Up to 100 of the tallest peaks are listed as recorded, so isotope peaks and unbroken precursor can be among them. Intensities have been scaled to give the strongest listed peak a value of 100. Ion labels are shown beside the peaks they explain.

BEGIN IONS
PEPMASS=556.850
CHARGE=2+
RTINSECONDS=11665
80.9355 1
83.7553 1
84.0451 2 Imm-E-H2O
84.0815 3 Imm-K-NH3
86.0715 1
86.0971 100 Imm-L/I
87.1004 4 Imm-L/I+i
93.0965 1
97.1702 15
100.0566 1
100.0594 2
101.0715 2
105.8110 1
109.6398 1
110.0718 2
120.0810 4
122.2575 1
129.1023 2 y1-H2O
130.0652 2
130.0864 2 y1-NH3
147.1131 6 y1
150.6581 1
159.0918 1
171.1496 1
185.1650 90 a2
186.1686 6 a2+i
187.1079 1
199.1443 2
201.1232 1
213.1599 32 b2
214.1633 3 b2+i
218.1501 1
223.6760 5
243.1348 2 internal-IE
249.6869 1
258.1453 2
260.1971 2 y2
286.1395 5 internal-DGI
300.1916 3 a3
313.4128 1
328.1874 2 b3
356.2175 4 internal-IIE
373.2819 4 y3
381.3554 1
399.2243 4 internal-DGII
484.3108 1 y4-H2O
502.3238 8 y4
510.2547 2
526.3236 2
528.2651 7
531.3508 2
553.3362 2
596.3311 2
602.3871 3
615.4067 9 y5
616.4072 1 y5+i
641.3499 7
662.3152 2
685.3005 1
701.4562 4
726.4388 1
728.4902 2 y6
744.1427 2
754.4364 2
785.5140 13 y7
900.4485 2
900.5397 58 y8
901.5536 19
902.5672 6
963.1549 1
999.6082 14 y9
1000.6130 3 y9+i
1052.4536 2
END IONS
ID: IVDGIIELLK
Est. probability: 0.99
Matched intensity: 76% | Cleavages seen: 9 of 9 | From protein: Dynactin subunit 1 (DCTN1-p150, P13496) | Protein positions: 726-735 | Observed mass: 1111.685 Da | Order taken from the database: none

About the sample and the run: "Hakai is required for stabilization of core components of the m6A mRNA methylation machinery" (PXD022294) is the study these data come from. Source organism: Drosophila melanogaster. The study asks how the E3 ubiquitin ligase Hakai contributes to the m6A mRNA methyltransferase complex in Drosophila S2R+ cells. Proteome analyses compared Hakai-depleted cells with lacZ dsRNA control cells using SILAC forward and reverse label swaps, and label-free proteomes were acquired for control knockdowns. Sample conditions: strain: S2R+; material: cells; genotype: control knockdown (lacZ dsRNA). Protein cleavage by trypsin. Instrument and fragmentation method: Q Exactive Plus, HCD.